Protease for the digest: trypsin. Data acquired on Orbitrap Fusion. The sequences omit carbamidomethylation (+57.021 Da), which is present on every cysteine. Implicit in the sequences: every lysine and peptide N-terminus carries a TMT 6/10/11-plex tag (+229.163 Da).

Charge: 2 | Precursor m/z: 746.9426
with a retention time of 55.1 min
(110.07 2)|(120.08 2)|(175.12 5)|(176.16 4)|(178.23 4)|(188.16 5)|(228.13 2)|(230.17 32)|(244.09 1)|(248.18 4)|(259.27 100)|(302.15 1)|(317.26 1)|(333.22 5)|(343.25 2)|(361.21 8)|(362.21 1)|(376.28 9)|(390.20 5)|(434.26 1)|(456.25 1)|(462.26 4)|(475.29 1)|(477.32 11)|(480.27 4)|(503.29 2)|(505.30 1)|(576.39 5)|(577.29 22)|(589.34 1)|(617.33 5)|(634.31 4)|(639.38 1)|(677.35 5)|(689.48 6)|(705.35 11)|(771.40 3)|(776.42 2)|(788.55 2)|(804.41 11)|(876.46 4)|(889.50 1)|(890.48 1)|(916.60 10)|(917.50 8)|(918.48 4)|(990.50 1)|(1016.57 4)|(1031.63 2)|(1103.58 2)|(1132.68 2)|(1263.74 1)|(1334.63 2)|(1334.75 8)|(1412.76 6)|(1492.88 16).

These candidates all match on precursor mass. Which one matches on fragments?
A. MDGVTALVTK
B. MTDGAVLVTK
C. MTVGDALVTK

The answer is B. The b and y ion matches total 9 for A, 16 for B and 11 for C.

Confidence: 0.99
Fragment matches: y1 376.28, y2 477.32, y3 576.39, y4 689.48, y5 788.55, y7 916.60, y8 1031.63, y9 1132.68, b1 361.21, b2 462.26, b3 577.29, b4 634.31, b5 705.35, b6 804.41, b7 917.50, b8 1016.57, a1 333.22, a2 434.26, a5 677.35, a6 776.42, a7 889.50, p 1492.88, internal GAV 228.13, internal DGA 244.09, whole tag 230.17